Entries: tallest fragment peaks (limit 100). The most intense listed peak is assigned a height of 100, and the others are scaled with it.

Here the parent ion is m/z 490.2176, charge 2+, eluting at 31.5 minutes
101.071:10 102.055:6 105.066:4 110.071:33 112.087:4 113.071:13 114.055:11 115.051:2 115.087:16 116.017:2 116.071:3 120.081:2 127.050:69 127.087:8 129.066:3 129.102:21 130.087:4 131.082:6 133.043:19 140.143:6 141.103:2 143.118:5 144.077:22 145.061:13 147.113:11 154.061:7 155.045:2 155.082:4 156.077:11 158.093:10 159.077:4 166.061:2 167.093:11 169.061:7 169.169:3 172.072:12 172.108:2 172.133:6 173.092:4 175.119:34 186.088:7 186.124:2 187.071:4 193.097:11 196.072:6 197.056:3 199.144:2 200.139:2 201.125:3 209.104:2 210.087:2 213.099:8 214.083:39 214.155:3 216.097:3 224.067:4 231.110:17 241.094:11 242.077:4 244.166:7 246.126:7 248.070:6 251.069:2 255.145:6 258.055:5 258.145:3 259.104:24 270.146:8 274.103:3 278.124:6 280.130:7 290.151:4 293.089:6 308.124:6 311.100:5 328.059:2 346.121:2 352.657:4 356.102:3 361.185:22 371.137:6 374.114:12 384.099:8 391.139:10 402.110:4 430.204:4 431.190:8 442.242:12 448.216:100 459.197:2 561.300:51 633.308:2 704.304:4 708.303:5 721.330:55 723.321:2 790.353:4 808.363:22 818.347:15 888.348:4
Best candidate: [Carbamidomethyl]-NSC[Carbamidomethyl]ISGER
Chance of being right: 0.80
Annotated peaks:
y_1 +R 175.119
y_3 +GE 361.185
y_4 +S 448.216
y_5 +I 561.300
y_6 +C[Carbamidomethyl] 721.330
y_7 +S 808.363
b_1 +[Carbamidomethyl]-N 172.072
b_2 +S 259.104
y_1-NH3 158.093
y_4-H2O 430.204
y_4-NH3 431.190
y_4-NH3++ 216.097
y_6-NH3 704.304
y_6-NH3++ 352.657
y_7-H2O 790.353
b_2-H2O 241.094
b_2-NH3 242.077
b_3-NH3 402.110
a_1 144.077
a_2 231.110
a_3 391.139
int(SG-H2O) 127.050
int(SG) 145.061
int(GE-CO) 159.077
int(GE-H2O) 169.061
int(GE) 187.071
int(IS) 201.125
int(SC[Carbamidomethyl]) 248.070
int(ISG) 258.145
int(SGE) 274.103
immonium E 102.055
immonium R-NH3 112.087
immonium C(cam) 133.043

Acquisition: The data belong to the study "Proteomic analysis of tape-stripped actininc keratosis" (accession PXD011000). Biological source: Homo sapiens. The proteins had been digested by trypsin. Instrument used: Q Exactive. Fragmentation used: HCD.